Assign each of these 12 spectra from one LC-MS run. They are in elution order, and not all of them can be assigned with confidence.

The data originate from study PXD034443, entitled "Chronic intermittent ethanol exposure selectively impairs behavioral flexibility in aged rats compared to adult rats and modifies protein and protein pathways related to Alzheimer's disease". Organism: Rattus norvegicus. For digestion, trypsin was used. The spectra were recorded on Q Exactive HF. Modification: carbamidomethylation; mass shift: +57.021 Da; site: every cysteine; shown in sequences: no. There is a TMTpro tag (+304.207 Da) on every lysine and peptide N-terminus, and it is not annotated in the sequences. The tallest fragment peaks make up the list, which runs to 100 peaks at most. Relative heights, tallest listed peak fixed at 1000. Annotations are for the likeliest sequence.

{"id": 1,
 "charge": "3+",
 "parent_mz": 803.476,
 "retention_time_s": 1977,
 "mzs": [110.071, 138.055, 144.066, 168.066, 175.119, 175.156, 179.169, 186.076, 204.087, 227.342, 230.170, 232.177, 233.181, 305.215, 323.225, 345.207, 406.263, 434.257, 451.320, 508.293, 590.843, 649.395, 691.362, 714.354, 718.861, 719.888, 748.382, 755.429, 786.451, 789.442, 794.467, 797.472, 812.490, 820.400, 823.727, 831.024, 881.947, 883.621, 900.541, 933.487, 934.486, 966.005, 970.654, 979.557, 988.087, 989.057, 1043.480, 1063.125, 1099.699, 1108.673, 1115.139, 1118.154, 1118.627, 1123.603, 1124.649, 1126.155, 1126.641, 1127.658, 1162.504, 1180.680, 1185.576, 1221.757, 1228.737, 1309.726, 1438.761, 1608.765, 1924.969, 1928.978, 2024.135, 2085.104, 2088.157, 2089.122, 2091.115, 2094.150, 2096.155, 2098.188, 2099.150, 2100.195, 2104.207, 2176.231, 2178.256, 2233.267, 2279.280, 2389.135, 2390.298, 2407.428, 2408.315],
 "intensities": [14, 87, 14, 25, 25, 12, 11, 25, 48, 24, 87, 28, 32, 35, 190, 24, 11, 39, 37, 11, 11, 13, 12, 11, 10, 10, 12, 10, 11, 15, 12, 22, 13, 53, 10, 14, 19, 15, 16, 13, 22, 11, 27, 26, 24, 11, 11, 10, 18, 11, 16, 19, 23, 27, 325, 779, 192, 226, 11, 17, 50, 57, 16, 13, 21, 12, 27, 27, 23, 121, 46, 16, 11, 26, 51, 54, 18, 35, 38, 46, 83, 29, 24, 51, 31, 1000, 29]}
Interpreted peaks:
ion	m/z
y1 +K	451.32
y2 +K	883.62
y3 +S	970.65
y4 +E	1099.70
y5 +E	1228.74
y6(2+) +K	831.02
y9(2+) +GQE	988.09
b1 +E	434.26
b4 +GQE	748.38
b5 +K	1180.68
b5(2+)	590.84
b6 +E	1309.73
b7 +E	1438.76
b7(2+)	719.89
b9(2+) +SK	979.56
a1	406.26
parent-H2O(3+)	797.47
whole tag	305.22
First choice: EGQEKEESKK
Estimated confidence: 90%
Competing matches: none close
PTMs: only the fixed ones
Monoisotopic mass: 2407.4065 Da
Protein's organism: Rattus norvegicus

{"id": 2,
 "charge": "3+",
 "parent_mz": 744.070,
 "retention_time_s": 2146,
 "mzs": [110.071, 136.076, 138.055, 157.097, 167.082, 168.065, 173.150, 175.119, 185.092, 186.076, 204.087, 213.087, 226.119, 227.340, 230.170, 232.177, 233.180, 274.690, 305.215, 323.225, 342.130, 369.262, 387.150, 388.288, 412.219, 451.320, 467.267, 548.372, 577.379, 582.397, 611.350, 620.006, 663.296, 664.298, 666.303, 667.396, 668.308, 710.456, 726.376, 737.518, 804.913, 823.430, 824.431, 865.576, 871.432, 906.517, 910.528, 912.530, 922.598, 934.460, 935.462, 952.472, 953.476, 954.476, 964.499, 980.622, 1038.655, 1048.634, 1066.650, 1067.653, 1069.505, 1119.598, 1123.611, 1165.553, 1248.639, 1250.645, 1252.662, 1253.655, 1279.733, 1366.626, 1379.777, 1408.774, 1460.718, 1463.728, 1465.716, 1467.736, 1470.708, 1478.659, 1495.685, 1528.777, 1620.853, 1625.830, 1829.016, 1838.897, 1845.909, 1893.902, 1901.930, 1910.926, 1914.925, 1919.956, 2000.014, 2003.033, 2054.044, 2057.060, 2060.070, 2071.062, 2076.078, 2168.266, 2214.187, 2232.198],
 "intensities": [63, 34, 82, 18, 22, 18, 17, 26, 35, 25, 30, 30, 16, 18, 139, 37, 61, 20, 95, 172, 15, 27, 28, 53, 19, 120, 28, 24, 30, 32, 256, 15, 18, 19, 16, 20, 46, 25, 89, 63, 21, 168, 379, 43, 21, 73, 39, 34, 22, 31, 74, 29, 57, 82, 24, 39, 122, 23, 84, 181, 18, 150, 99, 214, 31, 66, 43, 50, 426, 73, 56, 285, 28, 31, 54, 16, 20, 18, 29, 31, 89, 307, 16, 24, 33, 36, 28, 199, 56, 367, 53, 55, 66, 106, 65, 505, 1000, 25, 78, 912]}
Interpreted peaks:
ion	m/z
y1 +K	451.32
y2 +C	611.35
y3 +D	726.38
y4 +P	823.43
y4(2+)	412.22
y5 +E	952.47
b1 +K	737.52
b1(2+)	369.26
b2 +Q	865.58
b3 +G	922.60
b5 +GS	1066.65
y5-H2O	934.46
b5-H2O	1048.63
a5	1038.66
whole tag	305.22
First choice: KQGGSPDEPDCK
Estimated confidence: 90%
Competing matches: none close
PTMs: only the fixed ones
Monoisotopic mass: 2229.1881 Da
Protein's organism: Rattus norvegicus

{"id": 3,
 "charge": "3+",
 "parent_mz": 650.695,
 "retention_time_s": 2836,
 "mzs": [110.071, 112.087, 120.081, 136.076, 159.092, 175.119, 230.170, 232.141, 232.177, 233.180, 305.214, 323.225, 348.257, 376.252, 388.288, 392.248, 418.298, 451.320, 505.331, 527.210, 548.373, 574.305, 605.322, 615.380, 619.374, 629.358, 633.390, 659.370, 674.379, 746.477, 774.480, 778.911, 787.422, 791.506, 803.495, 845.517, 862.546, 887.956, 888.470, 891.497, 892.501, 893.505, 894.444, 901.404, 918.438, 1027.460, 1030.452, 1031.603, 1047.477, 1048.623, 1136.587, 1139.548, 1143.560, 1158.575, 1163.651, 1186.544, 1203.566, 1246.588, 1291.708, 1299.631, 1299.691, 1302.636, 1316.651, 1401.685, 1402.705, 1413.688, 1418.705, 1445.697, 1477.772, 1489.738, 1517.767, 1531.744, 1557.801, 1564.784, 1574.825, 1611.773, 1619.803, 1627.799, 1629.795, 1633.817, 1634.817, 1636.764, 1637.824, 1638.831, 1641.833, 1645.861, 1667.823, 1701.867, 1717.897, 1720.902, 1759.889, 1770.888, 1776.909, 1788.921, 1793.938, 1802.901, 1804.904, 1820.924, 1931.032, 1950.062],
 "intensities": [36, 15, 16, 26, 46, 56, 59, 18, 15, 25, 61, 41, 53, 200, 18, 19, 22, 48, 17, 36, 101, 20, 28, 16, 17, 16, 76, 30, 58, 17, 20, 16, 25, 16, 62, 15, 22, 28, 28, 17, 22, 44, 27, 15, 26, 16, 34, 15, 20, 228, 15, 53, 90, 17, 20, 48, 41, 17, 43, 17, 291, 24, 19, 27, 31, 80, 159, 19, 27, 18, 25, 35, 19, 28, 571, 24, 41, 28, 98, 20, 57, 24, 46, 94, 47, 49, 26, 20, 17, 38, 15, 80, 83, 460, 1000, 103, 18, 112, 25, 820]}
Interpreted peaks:
ion	m/z
y1 +K	451.32
y2 +P	548.37
y4 +SR	791.51
y5 +A	862.55
y6 +W	1048.62
y7 +D	1163.65
y8 +Q	1291.71
y10 +GE	1477.77
y11 +P	1574.83
b1 +A	376.25
b4 +PGE	659.37
b5 +Q	787.42
b10	1402.71
y4-NH3	774.48
y5-NH3	845.52
y6-NH3	1031.60
y11-NH3	1557.80
y11-H2O(2+)	778.91
a1	348.26
parent	1950.06
int PGEQD	527.21
R-NH3 immonium	112.09
W immonium	159.09
whole tag	305.21
First choice: APGEQDWASRPK
Estimated confidence: 99%
Competing matches: none close
PTMs: only the fixed ones
Monoisotopic mass: 1949.0616 Da
Protein's organism: Rattus norvegicus

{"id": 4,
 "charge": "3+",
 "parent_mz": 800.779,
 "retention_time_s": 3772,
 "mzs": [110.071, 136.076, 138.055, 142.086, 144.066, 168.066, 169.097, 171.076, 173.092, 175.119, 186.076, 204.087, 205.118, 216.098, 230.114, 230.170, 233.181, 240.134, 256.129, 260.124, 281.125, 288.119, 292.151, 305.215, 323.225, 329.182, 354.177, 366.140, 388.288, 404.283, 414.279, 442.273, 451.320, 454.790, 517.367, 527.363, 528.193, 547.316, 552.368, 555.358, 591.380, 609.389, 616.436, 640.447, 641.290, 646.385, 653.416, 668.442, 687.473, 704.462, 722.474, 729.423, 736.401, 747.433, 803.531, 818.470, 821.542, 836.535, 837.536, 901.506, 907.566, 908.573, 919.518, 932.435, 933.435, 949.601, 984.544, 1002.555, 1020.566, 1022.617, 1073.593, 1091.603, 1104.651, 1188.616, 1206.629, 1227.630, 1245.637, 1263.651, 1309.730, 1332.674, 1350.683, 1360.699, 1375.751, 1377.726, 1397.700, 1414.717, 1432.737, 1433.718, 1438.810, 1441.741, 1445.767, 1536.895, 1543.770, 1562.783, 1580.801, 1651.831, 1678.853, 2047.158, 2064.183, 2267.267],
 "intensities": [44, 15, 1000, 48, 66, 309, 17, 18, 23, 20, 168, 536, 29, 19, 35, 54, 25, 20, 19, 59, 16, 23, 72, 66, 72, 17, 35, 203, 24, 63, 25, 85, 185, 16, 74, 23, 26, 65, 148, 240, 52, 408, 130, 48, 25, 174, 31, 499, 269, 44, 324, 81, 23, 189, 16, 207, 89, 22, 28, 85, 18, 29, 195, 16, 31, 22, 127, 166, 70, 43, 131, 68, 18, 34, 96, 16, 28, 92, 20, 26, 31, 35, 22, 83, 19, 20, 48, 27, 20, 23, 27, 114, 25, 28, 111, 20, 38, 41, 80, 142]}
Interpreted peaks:
ion	m/z
y1 +K	451.32
y2 +T	552.37
y3 +G	609.39
y4 +I	722.47
y5 +V	821.54
y6 +Q	949.60
y10	1309.73
b2 +NQ	547.32
b3 +V	646.39
b4 +T	747.43
b5 +A	818.47
b6 +T	919.52
b7 +T	1020.57
b8 +A	1091.60
b9 +D	1206.63
b10 +G	1263.65
b11 +S	1350.68
b14 +TQV	1678.85
y3-H2O	591.38
y4-H2O	704.46
y5-H2O	803.53
b4-H2O	729.42
b6-H2O	901.51
b7-H2O	1002.56
b8-H2O	1073.59
b9-H2O	1188.62
b10-H2O	1245.64
b11-H2O	1332.67
b12-H2O	1433.72
int TAD	288.12
int QVT	329.18
whole tag	305.22
First choice: NQVTATTADGSTQVIGTK
Estimated confidence: 99%
Competing matches: none close
PTMs: only the fixed ones
Monoisotopic mass: 2399.3153 Da
Protein's organism: Rattus norvegicus

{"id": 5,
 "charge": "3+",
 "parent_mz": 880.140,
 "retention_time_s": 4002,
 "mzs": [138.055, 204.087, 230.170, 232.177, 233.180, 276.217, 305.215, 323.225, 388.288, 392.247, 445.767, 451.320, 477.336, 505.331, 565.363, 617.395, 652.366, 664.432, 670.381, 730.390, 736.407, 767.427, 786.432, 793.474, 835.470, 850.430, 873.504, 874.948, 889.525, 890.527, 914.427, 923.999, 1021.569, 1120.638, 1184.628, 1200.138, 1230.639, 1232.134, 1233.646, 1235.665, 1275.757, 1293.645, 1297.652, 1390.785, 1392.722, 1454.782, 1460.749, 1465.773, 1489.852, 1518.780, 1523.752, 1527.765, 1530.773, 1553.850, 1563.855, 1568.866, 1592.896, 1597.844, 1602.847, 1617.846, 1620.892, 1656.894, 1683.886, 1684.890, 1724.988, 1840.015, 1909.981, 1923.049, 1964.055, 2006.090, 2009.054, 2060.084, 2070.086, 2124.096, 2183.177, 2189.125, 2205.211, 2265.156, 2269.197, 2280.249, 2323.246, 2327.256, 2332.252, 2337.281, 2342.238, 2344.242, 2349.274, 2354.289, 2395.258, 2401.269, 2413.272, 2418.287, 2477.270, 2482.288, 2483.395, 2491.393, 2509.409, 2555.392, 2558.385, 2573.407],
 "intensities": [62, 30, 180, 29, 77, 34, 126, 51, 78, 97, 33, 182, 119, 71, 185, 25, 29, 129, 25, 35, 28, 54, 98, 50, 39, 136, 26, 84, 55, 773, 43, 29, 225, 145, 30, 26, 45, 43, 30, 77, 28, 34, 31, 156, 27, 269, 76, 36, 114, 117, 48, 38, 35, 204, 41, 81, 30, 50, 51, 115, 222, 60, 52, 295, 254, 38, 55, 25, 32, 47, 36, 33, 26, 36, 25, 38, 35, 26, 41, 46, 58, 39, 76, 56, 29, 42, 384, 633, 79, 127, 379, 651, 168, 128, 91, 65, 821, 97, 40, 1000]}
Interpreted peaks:
ion	m/z
y1 +K	451.32
y2 +N	565.36
y3 +V	664.43
y4 +E	793.47
y5 +P	890.53
y5(2+)	445.77
y6 +M	1021.57
y7 +V	1120.64
y8 +D	1235.67
y10 +GK	1724.99
y11 +D	1840.02
b1 +S	392.25
b2 +I	505.33
b3 +M(ox)	652.37
b5 +M(ox)D	914.43
b8 +GKD	1518.78
b9 +V	1617.85
b10(2+) +M	874.95
y5-NH3	873.50
y12-CH4SO	1923.05
y13-CH4SO	2070.09
y14-CH4SO	2183.18
b5-CH4SO	850.43
b8-CH4SO	1454.78
b9-CH4SO	1553.85
b10-CH4SO	1684.89
b14-CH4SO	2124.10
a2	477.34
whole tag	305.22
First choice: SIM(ox)M(ox)DGKDVMPEVNK
Estimated confidence: 99%
Competing matches: none close
PTMs: oxidation on M3 and oxidation on M4
Monoisotopic mass: 2637.3998 Da
Protein's organism: Rattus norvegicus

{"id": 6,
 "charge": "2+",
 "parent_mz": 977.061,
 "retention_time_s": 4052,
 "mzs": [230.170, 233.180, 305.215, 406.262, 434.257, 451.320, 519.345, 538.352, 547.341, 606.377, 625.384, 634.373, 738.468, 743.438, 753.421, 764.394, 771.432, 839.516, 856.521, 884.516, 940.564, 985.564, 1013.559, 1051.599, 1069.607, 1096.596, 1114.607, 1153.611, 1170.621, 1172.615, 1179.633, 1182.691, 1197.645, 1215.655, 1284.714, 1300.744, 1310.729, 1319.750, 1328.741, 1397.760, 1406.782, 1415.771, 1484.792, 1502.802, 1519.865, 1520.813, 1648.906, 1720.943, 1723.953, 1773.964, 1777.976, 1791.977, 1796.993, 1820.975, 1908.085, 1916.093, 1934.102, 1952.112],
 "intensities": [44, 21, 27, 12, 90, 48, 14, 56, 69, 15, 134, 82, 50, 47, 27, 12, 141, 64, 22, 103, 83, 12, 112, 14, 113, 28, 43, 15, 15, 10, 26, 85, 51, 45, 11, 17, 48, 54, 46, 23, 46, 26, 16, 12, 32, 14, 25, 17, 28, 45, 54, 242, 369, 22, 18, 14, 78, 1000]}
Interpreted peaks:
ion	m/z
y1 +K	451.32
y2 +S	538.35
y3 +S	625.38
y4 +I	738.47
y5 +T	839.52
y6 +T	940.56
y7 +E	1069.61
y8 +L	1182.69
y9 +H	1319.75
y10 +S	1406.78
y11 +L	1519.87
b1 +E	434.26
b2 +L	547.34
b3 +S	634.37
b4 +H	771.43
b5 +L	884.52
b6 +E	1013.56
b7 +T	1114.61
b8 +T	1215.66
b9 +I	1328.74
b10 +S	1415.77
b11 +S	1502.80
y7-H2O	1051.60
b4-H2O	753.42
b7-H2O	1096.60
b8-H2O	1197.65
b9-H2O	1310.73
b10-H2O	1397.76
b11-H2O	1484.79
a1	406.26
a2	519.35
a3	606.38
a4	743.44
a5	856.52
a6	985.56
a9	1300.74
whole tag	305.22
First choice: ELSHLETTISSK
Estimated confidence: 99%
Competing matches: none close
PTMs: only the fixed ones
Monoisotopic mass: 1952.1076 Da
Protein's organism: Rattus norvegicus

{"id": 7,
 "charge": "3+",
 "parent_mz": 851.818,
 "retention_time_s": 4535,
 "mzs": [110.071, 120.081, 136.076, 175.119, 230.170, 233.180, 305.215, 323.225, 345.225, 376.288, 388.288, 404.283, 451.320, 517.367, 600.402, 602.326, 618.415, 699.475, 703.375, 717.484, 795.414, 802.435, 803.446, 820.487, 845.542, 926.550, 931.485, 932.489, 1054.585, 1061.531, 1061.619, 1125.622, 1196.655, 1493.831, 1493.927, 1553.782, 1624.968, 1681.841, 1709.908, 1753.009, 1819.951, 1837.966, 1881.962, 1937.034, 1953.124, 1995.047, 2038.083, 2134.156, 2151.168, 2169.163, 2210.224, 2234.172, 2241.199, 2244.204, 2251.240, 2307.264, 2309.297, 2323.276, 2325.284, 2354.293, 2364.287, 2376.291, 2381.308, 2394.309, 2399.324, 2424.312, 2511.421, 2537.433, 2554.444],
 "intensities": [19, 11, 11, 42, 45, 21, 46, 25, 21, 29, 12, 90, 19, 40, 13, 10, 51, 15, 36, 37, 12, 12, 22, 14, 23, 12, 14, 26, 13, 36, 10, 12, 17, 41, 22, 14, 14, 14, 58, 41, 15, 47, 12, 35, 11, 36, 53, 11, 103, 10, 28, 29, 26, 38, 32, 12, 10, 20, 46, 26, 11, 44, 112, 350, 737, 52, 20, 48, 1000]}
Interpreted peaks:
ion	m/z
y1 +R	175.12
y3 +VA	345.23
y5 +QE	602.33
y6 +T	703.38
y7 +V	802.44
y8 +E	931.49
b1 +V	404.28
b2 +L	517.37
b3 +T	618.42
b4 +V	717.48
b5 +Q	845.54
b7 +SE	1061.62
b8 +K	1493.93
y13-NH3	1819.95
b3-H2O	600.40
b4-H2O	699.48
a1	376.29
whole tag	305.22
First choice: VLTVQSEKEEVTQEVAR
Estimated confidence: 90%
Competing matches: none close
PTMs: only the fixed ones
Monoisotopic mass: 2552.4307 Da
Protein's organism: Rattus norvegicus

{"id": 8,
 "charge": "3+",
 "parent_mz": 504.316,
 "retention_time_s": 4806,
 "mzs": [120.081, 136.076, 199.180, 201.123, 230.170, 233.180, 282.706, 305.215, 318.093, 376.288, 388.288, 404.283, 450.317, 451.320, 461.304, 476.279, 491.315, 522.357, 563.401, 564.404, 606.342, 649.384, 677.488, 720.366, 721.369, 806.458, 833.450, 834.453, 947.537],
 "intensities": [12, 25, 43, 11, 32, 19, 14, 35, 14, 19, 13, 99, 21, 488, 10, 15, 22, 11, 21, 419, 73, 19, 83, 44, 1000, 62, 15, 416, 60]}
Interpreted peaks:
ion	m/z
y1 +K	451.32
y2 +I	564.40
y2(2+)	282.71
y3 +I	677.49
b1 +V	404.28
b2 +S	491.32
b3 +D	606.34
b4 +D	721.37
b5 +I	834.45
b6 +I	947.54
a1	376.29
a5	806.46
int SDD	318.09
whole tag	305.22
First choice: VSDDIIIK
Estimated confidence: 99%
Competing matches: none close
PTMs: only the fixed ones
Monoisotopic mass: 1509.9263 Da

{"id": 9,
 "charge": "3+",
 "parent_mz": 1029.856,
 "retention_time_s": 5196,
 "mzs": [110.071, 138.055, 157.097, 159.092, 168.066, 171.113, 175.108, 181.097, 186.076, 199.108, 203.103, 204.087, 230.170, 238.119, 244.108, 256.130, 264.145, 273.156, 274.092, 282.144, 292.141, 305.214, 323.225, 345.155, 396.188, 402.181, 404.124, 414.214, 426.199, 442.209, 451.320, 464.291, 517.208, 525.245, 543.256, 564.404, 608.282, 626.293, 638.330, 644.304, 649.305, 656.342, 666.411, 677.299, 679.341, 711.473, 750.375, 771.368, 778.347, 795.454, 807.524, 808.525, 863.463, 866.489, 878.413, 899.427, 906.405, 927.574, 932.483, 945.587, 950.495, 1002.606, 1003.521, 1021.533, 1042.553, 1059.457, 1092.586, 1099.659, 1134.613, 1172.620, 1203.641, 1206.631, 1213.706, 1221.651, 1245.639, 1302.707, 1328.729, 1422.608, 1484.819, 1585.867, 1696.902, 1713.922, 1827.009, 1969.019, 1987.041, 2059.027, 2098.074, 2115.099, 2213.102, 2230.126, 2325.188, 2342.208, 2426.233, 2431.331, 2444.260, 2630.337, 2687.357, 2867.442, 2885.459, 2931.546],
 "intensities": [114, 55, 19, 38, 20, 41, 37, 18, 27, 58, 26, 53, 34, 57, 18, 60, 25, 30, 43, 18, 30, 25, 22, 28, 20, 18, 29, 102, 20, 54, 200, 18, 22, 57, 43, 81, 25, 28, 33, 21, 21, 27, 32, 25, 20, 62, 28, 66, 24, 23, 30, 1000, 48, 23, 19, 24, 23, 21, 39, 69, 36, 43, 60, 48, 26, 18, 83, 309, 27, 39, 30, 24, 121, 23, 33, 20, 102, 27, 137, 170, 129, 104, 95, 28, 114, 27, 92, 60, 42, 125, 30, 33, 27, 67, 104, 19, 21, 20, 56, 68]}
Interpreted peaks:
ion	m/z
y1 +K	451.32
y3 +SQ	666.41
y4 +E	795.45
y5 +A	866.49
y7 +PE	1092.59
y8 +N	1206.63
b3 +CVD	679.34
b4 +A	750.38
b5 +L	863.46
b6 +S	950.50
b7 +A	1021.53
b8 +I	1134.61
b9 +S	1221.65
b6-H2O	932.48
b7-H2O	1003.52
b9-H2O	1203.64
b10-H2O	1302.71
whole tag	305.21
First choice: CVDALSAISVQTATCNPEAESQK
Estimated confidence: 90%
Competing matches: none close
PTMs: only the fixed ones
Monoisotopic mass: 3086.5509 Da
Protein's organism: Rattus norvegicus

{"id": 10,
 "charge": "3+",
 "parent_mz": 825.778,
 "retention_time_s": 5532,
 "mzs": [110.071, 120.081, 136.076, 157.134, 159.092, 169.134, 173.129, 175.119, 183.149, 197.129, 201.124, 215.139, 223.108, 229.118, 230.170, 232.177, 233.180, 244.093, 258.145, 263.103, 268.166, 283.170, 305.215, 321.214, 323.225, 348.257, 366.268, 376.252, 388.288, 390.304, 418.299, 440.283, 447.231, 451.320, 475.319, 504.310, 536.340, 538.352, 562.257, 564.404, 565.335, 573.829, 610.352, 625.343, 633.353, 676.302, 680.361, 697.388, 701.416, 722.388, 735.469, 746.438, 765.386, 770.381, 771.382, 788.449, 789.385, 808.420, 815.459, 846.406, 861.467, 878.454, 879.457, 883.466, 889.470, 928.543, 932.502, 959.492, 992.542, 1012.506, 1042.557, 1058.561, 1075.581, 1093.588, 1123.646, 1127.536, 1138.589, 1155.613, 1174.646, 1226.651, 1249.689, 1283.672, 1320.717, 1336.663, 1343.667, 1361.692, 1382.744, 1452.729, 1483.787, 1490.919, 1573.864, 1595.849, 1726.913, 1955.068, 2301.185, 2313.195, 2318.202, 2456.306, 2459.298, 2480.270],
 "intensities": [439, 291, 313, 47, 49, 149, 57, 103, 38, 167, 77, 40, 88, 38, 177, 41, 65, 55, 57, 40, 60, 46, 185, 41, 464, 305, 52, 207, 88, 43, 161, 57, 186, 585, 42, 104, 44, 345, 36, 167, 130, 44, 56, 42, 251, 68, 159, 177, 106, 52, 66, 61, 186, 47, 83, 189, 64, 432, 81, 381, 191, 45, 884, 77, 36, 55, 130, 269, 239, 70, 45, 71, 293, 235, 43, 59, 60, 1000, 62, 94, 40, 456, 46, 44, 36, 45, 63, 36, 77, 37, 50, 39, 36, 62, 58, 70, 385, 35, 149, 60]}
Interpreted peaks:
ion	m/z
y1 +R	175.12
y5	447.23
y6 +D	562.26
y7 +N	676.30
y8 +L	789.39
y9 +G	846.41
y10 +I	959.49
y11 +V	1058.56
y12 +P	1155.61
y13 +A	1226.65
y14 +G	1283.67
y15 +V	1382.74
y16 +T	1483.79
b1 +I	418.30
b2 +M(ox)	565.34
b3 +D	680.36
b4 +Q	808.42
b5 +A	879.46
b6 +I	992.54
b7 +T	1093.59
b9 +VG	1249.69
b10 +A	1320.72
y8-H2O	771.38
y12-NH3	1138.59
b5-CH4SO	815.46
b6-CH4SO	928.54
b7-H2O	1075.58
b8-H2O	1174.65
a1	390.30
int PV-CO	169.13
int TV-CO	173.13
int PV	197.13
int TV	201.12
int IT	215.14
int DQ	244.09
int TVG	258.15
int APV	268.17
whole tag	305.22
First choice: IM(ox)DQAITVGAPVIGLNDSGGAR
Estimated confidence: 99%
Competing matches: none close
PTMs: oxidation on M2
Monoisotopic mass: 2474.3124 Da
Protein's organism: Rattus norvegicus

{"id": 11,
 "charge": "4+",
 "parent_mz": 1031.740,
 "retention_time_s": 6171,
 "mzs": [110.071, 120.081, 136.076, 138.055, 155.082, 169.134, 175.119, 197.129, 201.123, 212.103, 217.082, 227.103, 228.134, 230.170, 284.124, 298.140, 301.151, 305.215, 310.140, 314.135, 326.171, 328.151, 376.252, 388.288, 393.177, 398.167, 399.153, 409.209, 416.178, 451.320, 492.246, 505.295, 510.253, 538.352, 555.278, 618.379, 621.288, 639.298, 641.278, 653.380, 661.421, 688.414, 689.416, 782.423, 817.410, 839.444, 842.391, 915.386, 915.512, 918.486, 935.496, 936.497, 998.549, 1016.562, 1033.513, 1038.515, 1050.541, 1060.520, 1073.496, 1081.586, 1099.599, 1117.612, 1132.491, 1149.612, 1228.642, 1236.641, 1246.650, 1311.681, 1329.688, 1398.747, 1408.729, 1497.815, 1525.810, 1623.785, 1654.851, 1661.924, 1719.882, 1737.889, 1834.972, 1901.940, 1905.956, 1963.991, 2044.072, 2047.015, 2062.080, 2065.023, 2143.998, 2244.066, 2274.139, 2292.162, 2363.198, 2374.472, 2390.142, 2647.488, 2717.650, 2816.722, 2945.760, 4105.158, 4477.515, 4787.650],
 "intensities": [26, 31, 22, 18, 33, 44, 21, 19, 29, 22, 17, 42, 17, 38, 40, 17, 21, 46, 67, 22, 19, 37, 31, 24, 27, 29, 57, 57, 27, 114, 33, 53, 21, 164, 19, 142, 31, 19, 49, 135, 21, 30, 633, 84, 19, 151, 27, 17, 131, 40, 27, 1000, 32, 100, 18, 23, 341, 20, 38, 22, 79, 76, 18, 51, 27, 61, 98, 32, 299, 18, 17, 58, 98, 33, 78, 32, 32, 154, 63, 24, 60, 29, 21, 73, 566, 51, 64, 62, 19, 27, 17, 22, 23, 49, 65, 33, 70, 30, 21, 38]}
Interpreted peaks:
ion	m/z
y1 +K	451.32
y2 +S	538.35
y3 +D	653.38
y4 +E	782.42
y5 +G	839.44
y6 +P	936.50
y7 +N	1050.54
y8 +V	1149.61
y9 +S	1236.64
b1 +A	376.25
b2 +E	505.30
b3 +L	618.38
b4 +A	689.42
b6 +PE	915.51
b7 +T	1016.56
b8 +T	1117.61
b9 +E	1246.65
b12 +T(ph)PV	1623.79
y6-H2O	918.49
y7-NH3	1033.51
y19-H3PO4	2274.14
b7-H2O	998.55
b8-H2O	1099.60
b9-H2O	1228.64
b10-H3PO4	1329.69
b12-H3PO4	1525.81
b13-H3PO4	1654.85
b19-H3PO4	2390.14
a4	661.42
int PG	155.08
int PV-CO	169.13
int PV	197.13
int TV	201.12
int NP	212.10
int TD	217.08
int PE	227.10
int VQ	228.13
int PGE	284.12
int APE	298.14
int QAT	301.15
int PET-H2O	310.14
int PVE	326.17
int PET	328.15
int NPGE	398.17
int PGED	399.15
int QATD	416.18
int PETVQ	555.28
whole tag	305.22
First choice: AELAPETTET(ph)PVET(ph)PETVQATDLSVNPGEDSK
Estimated confidence: 65%
Competing matches: AELAPETTET(ph)PVETPET(ph)VQATDLSVNPGEDSK 30%; AELAPETTET(ph)PVETPETVQAT(ph)DLSVNPGEDSK 5%
Protein's organism: Rattus norvegicus

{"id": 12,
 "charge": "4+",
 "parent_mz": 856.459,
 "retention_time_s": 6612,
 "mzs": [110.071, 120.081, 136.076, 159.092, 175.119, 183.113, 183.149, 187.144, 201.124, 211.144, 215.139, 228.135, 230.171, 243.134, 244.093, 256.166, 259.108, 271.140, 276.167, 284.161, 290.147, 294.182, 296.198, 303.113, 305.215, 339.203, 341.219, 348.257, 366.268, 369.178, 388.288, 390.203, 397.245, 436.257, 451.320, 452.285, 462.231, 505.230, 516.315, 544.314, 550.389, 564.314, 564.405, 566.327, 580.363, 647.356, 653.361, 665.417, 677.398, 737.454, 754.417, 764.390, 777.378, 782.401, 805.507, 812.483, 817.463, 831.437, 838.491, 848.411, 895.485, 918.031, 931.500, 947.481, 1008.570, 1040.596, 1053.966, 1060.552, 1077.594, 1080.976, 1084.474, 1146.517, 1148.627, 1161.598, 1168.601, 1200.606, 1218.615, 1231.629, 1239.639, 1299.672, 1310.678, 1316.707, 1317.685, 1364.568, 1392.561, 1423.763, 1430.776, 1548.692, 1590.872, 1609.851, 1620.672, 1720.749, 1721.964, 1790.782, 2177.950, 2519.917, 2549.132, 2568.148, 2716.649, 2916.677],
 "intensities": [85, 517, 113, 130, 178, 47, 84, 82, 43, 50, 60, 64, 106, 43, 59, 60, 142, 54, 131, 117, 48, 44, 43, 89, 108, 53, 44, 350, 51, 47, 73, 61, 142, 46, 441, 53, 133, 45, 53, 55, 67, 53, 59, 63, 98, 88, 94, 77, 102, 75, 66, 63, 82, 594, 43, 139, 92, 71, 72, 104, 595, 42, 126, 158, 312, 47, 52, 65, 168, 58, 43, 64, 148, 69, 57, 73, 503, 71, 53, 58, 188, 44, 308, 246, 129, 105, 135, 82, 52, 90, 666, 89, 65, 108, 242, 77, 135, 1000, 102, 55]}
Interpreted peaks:
ion	m/z
y1 +R	175.12
y2 +D	290.15
y4 +LL	516.32
y5 +M	647.36
y7 +GL	817.46
y8 +N	931.50
y9 +E	1060.55
y10 +T	1161.60
y11 +G	1218.62
y12 +V	1317.69
y13 +L	1430.78
b1 +F	452.29
b2 +N	566.33
b3 +S	653.36
b4 +E	782.40
b5 +I	895.49
b6 +L	1008.57
b7 +C	1168.60
b8 +A	1239.64
b9 +A	1310.68
b10 +L	1423.76
b11 +W	1609.85
y11-H2O	1200.61
y12-H2O	1299.67
b4-H2O	764.39
int AAL	256.17
int GVN	271.14
int CAA	303.11
int NLL	341.22
F immonium	120.08
W immonium	159.09
whole tag	305.22
First choice: FNSEILCAALWGVNLLVGTENGLMLLDR
Estimated confidence: 99%
Competing matches: none close
PTMs: only the fixed ones
Monoisotopic mass: 3421.8063 Da